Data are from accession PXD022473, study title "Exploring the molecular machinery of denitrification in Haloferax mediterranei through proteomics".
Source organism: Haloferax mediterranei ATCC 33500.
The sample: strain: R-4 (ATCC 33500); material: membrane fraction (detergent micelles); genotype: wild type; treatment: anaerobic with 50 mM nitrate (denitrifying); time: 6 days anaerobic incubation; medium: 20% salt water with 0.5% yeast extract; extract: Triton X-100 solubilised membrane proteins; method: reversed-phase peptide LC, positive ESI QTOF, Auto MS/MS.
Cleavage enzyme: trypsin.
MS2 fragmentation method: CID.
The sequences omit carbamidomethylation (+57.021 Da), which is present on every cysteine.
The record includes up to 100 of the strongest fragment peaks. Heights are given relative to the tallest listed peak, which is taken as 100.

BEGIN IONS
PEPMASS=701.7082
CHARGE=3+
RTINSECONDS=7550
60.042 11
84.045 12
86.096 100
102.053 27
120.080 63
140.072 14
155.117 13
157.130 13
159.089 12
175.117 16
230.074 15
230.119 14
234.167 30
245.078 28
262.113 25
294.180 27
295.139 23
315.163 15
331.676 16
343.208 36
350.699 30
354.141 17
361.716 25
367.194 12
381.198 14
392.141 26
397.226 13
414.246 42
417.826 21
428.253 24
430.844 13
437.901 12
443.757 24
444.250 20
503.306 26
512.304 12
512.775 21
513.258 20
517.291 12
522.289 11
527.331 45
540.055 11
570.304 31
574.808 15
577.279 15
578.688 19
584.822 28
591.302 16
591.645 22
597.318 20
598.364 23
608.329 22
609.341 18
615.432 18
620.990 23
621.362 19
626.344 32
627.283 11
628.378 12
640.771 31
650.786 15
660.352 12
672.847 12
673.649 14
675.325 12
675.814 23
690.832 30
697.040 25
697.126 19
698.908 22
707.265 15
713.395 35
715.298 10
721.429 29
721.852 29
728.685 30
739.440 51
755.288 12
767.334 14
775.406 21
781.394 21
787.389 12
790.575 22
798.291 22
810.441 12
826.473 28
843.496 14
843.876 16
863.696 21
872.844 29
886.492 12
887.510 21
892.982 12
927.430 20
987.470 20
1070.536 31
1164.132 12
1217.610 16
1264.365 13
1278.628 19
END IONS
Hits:
  QVSPTIIFFDELDALAPAR - 99%
PTMs: none | Monoisotopic mass: 2102.1048 Da | Mass error: -1.0 ppm | Explained intensity: 32% | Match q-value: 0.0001 | Source protein: AAA family ATPase (aaa, I3R764) | Location: 553-571 | Species: Haloferax mediterranei | Measured neutral mass: 2102.103 Da | Order not shown by the fragments: Q1-S3, P4-T5, D10-E11, P17-A18
Marked peaks:
m/z 84.045: Imm-E-H2O
m/z 86.096: Imm-L/I
m/z 102.053: Imm-E
m/z 120.080: Imm-F
m/z 175.117: y1
m/z 315.163: b3
m/z 343.208: y3
m/z 392.141: FDE internal
m/z 397.226: y4-NH3
m/z 414.246: y4
m/z 513.258: b5
m/z 527.331: y5
m/z 598.364: y6
m/z 608.329: b6-H2O
m/z 626.344: b6
m/z 713.395: y7
m/z 721.429: b7-H2O
m/z 739.440: b7
m/z 826.473: y8
m/z 886.492: b8
m/z 1070.536: y10
m/z 1217.610: y11